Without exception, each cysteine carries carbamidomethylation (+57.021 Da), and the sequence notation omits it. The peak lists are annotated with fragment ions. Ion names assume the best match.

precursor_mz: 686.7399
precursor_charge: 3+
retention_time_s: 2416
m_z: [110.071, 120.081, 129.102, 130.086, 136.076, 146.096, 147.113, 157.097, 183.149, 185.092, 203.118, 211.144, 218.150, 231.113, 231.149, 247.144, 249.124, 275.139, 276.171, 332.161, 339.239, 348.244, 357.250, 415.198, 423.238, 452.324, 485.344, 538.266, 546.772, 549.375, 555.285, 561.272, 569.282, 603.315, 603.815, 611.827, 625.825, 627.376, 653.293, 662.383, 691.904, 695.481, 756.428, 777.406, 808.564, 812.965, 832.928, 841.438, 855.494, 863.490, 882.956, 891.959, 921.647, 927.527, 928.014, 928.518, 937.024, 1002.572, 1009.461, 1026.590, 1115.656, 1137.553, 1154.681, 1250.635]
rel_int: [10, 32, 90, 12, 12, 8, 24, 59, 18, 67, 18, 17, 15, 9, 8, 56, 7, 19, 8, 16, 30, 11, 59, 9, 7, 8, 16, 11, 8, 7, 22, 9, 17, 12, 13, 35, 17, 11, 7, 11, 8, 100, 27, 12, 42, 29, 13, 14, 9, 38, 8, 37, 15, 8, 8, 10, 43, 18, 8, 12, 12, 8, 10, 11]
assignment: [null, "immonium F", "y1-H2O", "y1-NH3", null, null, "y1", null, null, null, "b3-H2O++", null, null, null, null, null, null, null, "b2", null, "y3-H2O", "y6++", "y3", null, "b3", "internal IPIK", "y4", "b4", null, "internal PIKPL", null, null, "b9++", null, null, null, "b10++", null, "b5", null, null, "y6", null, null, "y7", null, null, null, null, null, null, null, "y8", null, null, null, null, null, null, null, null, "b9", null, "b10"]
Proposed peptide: KFFDDKENLIIPIKPLK, 99%
PTMs: none
Molecular formula: C99H160N22O25
Error: +2.6 ppm
Order not fixed by the main ion series: K1-F2, K6-L9, P12-I13, P15-L16

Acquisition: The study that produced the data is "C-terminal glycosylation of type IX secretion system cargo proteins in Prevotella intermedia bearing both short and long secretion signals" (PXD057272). Sample origin: Prevotella intermedia ATCC 25611 = DSM 20706. The sample: strain: ATCC 25611; medium: brain-heart infusion and tryptic soy broth with hemin, vitamin K and cysteine; time: 24 h growth. The proteins underwent trypsin digestion. Measured on Orbitrap Fusion Lumos.